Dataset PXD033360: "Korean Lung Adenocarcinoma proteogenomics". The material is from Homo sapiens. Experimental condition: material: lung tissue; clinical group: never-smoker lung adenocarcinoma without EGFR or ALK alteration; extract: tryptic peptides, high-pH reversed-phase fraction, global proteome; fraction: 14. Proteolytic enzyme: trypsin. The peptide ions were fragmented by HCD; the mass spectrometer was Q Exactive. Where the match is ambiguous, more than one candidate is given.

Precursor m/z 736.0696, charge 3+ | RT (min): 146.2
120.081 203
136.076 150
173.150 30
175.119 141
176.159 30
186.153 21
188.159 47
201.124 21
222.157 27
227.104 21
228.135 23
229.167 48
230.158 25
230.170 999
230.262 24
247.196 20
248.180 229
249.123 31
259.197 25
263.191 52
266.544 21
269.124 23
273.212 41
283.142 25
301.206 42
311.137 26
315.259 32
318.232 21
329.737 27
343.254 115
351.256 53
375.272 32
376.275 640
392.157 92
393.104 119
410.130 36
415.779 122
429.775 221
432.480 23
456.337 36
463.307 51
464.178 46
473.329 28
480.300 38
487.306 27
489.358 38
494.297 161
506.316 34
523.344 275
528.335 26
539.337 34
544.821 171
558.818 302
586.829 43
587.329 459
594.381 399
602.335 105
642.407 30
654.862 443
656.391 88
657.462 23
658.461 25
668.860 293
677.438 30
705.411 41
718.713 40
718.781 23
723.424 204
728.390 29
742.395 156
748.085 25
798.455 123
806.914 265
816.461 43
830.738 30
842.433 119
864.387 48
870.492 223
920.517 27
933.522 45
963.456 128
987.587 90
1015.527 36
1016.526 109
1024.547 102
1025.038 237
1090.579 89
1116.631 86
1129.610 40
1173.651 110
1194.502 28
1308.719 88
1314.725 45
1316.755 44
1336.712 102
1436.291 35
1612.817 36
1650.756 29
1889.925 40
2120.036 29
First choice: [TMT6plex]-AK[TMT6plex]AEEEGYFEAFK[TMT6plex]
Conf.: 0.99
Modifications: a TMT 6/10/11-plex tag on the N-terminus, a TMT 6/10/11-plex tag on K2 and a TMT 6/10/11-plex tag on K13
Molecular formula: C94[13C]12H159N18[15N]3O29
Calculated mass: 2205.1926 Da
Error: -2.6 ppm
Explained intensity: 60%
Bond coverage: 11 of 12
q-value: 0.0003
Measured neutral mass: 2205.187 Da
Peaks accounted for: 120.081 Imm-F, 136.076 Imm-Y, 230.170 cleaved tag, 273.212 a1+, 283.142 int. YF-CO, 301.206 b1+, 311.137 int. YF, 329.737 b2++, 376.275 y1+, 429.775 b4++, 494.297 b5++, 506.316 y2-NH3+, 523.344 y2+, 558.818 b6++, 587.329 b7++, 594.381 y3+, 658.461 b2+, 668.860 b8++, 705.411 y4-H2O+, 723.424 y4+, 742.395 b9++, 806.914 b10++, 842.433 b11++, 870.492 y5+, 987.587 b5+, 1016.526 y6-NH3+, 1090.579 y7+, 1116.631 b6+, 1173.651 b7+, 1308.719 a8+, 1336.712 b8+, 1612.817 b10+